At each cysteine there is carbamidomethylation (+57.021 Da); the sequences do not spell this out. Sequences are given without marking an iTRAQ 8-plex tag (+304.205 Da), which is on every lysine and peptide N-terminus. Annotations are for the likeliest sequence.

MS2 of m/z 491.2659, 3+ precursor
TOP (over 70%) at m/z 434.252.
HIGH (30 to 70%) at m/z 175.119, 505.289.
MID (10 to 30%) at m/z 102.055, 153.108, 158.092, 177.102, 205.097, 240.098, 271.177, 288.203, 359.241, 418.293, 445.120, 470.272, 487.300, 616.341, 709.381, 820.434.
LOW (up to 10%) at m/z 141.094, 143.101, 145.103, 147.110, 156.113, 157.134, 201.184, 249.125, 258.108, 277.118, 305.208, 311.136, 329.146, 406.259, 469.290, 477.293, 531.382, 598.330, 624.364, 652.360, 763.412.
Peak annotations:
175.119 → y1
288.203 → y2
359.241 → y3
487.300 → y4
616.341 → y5
763.412 → y6
820.434 → y7
434.252 → b1
505.289 → b2
652.360 → b3
709.381 → b4
158.092 → y1-NH3
271.177 → y2-NH3
469.290 → y4-H2O
470.272 → y4-NH3
598.330 → y5-H2O
406.259 → a1
477.293 → a2
624.364 → a3
177.102 → internal-FG-CO
205.097 → internal-FG
240.098 → internal-EQ-H2O
249.125 → internal-FE-CO
258.108 → internal-EQ
277.118 → internal-FE
311.136 → internal-EQA-H2O
329.146 → internal-EQA
102.055 → imm E
305.208 → intact tag
Plausible peptides:
1) EAFGFEQAIR 0.99
Molecular formula: C60[13C]7H102N17[15N]O19
Theoretical neutral mass: 1470.7774 Da
Error: -1.0 ppm
Matched intensity: 81%
Backbone bonds with an ion: 9 of 9
Residues whose order the peaks leave open: none

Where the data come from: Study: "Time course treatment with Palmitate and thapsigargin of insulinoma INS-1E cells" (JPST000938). The sample originates from Rattus rattus. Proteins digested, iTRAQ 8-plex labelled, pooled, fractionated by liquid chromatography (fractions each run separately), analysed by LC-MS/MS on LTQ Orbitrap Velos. Recorded for this sample: material: INS-1E insulinoma cells; strain: INS-1E. Proteins were subjected to digestion with trypsin. Spectra from LTQ Orbitrap Velos, fragmentation method HCD.